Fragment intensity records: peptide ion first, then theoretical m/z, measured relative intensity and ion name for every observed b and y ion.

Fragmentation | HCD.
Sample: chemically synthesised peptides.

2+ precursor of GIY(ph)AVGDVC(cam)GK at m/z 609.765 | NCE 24
147.113 3 y1
171.113 18 b2
204.134 8 y2
364.165 14 y3
414.142 45 b3
463.233 13 y4
485.180 54 b4
524.712 7 y9^2
578.260 11 y5
581.254 7 y10^2
584.248 33 b5
635.282 100 y6
641.269 4 b6
734.350 39 y7
756.296 5 b7
805.387 34 y8
855.365 4 b8
1015.395 3 b9
1048.417 65 y9
1072.417 2 b10

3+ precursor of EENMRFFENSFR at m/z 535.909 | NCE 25
175.119 9 y1
259.092 7 b2
262.135 3 y4^2
322.187 10 y2
400.190 4 y6^2
409.219 27 y3
523.262 80 y4
551.775 58 y8^2
617.295 33 y9^2
652.305 65 y5
674.317 100 y10^2
738.838 13 y11^2
799.373 17 y6
946.442 6 y7
954.414 2 b7

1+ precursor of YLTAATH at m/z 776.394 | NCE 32
156.077 93 y1
257.124 100 y2
277.155 17 b2
328.162 34 y3
378.202 29 b3
399.199 34 y4
449.239 15 b4
500.246 29 y5
520.277 25 b5
621.324 18 b6

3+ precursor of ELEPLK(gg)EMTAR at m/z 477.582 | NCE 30
175.119 17 y1
239.626 1 y4^2
243.134 15 b2
246.156 14 y2
347.204 62 y3
425.216 29 y6^2
478.244 71 y4
481.758 14 y7^2
530.284 100 y8^2
582.313 24 b5
594.806 1 y9^2
607.287 90 y5
651.348 13 y10^2
849.425 23 y6
962.509 9 y7
1059.562 1 y8

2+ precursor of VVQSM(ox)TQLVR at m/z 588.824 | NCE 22
175.119 18 y1
199.144 32 b2
274.187 10 y2
327.203 24 b3
387.271 10 y3
414.235 3 b4
489.755 100 y8^2
515.330 6 y4
539.290 20 y9^2
561.270 5 b5
616.378 14 y5
662.318 2 b6
763.413 7 y6
790.376 2 b7
850.445 42 y7
903.460 4 b8
978.504 38 y8
1002.529 6 b9

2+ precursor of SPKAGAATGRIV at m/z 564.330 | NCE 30
185.092 21 b2
313.187 27 b3
384.224 38 b4
441.246 6 b5
444.293 5 y4
449.249 13 b10^2
472.288 100 y10^2
505.791 6 b11^2
512.283 5 b6
520.814 31 y11^2
545.341 11 y5
616.378 22 y6
687.415 14 y7
744.436 74 y8
815.473 81 y9
943.568 20 y10

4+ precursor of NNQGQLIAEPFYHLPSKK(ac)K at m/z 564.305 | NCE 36
147.113 17 y1
229.093 9 b2
315.203 8 y5^2
317.218 34 y2
357.152 13 b3
414.173 5 b4
429.580 4 y10^3
440.274 10 y7^2
445.313 10 y3
521.806 12 y8^2
532.345 8 y4
542.232 32 b5
595.340 11 y9^2
629.398 100 y5
643.866 86 y10^2
655.316 41 b6
708.388 4 y11^2
742.482 30 y6
743.906 20 y12^2
800.448 4 y13^2
879.541 26 y7
1042.604 11 y8
1286.726 10 y10